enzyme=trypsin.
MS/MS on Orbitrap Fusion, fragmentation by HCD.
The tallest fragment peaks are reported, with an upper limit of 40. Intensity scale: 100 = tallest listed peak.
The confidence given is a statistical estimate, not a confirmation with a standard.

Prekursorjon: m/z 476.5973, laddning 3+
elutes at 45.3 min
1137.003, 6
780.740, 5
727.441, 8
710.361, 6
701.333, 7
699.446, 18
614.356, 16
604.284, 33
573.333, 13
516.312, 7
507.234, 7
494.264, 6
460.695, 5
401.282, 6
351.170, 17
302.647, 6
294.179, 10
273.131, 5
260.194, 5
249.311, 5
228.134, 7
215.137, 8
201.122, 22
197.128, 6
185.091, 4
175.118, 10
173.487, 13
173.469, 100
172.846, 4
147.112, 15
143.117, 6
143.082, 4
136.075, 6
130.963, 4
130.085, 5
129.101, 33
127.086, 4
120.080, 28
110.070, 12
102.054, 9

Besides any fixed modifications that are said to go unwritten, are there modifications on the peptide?
Yes, this peptide carries carbamidomethylation on C11.

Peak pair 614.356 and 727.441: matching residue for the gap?
Difference 113.085, in line with leucine or isoleucine (L/I) (residue mass 113.084).

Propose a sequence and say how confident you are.
SIRGLSLPPAC[Carbamidomethyl]TR
Certainty: 99%

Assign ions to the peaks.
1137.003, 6 n/a
780.740, 5 n/a
727.441, 8 b7
710.361, 6 n/a
701.333, 7 y6
699.446, 18 a7
614.356, 16 b6
604.284, 33 y5
573.333, 13 n/a
516.312, 7 n/a
507.234, 7 y4
494.264, 6 n/a
460.695, 5 n/a
401.282, 6 n/a
351.170, 17 y6^2+
302.647, 6 y5^2+
294.179, 10 n/a
273.131, 5 n/a
260.194, 5 n/a
249.311, 5 n/a
228.134, 7 n/a
215.137, 8 n/a
201.122, 22 b2
197.128, 6 n/a
185.091, 4 n/a
175.118, 10 y1
173.487, 13 n/a
173.469, 100 n/a
172.846, 4 n/a
147.112, 15 n/a
143.117, 6 n/a
143.082, 4 n/a
136.075, 6 n/a
130.963, 4 n/a
130.085, 5 n/a
129.101, 33 n/a
127.086, 4 n/a
120.080, 28 n/a
110.070, 12 n/a
102.054, 9 n/a

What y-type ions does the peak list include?
y1, y4, y5 and y6.